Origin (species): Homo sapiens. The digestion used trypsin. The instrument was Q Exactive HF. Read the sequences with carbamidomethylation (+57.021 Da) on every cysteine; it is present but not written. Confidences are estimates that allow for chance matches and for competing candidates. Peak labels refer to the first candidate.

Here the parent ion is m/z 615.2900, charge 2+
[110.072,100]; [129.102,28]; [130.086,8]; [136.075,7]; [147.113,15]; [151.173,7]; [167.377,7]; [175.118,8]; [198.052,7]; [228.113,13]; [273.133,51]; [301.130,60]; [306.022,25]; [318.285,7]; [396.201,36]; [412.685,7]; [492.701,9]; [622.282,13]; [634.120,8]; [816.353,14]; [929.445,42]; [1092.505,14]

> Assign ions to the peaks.
147.113 y1 +K
622.282 y5
816.353 y7 +GH
929.445 y8 +L
1092.505 y9 +Y
301.130 b2 +HY
412.685 b7^2
492.701 b8^2 +C
129.102 y1-H2O
130.086 y1-NH3
396.201 b3-H2O
273.133 a2
110.072 H immonium
136.075 Y immonium

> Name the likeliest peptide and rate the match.
HYLGHTDCVK (confidence 0.99)

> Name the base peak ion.
At m/z 110.072 the ion is H immonium, which denotes the immonium ion of histidine.

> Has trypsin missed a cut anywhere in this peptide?
Count: 0.